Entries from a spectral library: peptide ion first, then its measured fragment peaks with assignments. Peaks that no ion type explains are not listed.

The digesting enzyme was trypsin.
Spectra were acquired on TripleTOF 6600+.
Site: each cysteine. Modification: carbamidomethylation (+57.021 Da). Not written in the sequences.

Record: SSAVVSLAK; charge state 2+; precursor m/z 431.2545
1) 687.441(1.000) "y7"
2) 616.403(0.588) "y6"
3) 517.338(0.571) "y5"
4) 175.069(0.355) "b2"
5) 861.508(0.336) "prec"
6) 147.076(0.217) "a2"
7) 228.097(0.199) "b3-H2O"
8) 246.111(0.158) "b3"
9) 345.177(0.119) "b4"
10) 422.254(0.119) "prec-H2O++"
11) 774.480(0.094) "y8"
12) 171.114(0.059) "internal-AV"
13) 143.120(0.040) "internal-AV-CO"
Reliability: high, 95%

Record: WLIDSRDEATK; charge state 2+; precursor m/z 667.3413
1) 1333.677(1.000) "prec"
2) 1034.519(0.056) "y9"
3) 272.176(0.040) "a2"
4) 886.440(0.023) "b7"
5) 806.406(0.023) "y7"
6) 658.338(0.023) "prec-H2O++"
7) 300.170(0.021) "b2"
8) 1187.571(0.021) "b10"
9) 147.114(0.021) "y1"
10) 448.238(0.019) "y4"
11) 1086.512(0.019) "b9"
12) 528.281(0.017) "b4"
13) 159.090(0.016) "imm. W"
14) 921.426(0.016) "y8"
15) 1015.480(0.016) "b8"
16) 517.760(0.012) "y9++"
17) 574.302(0.012) "y10++"
Reliability: very high, 99%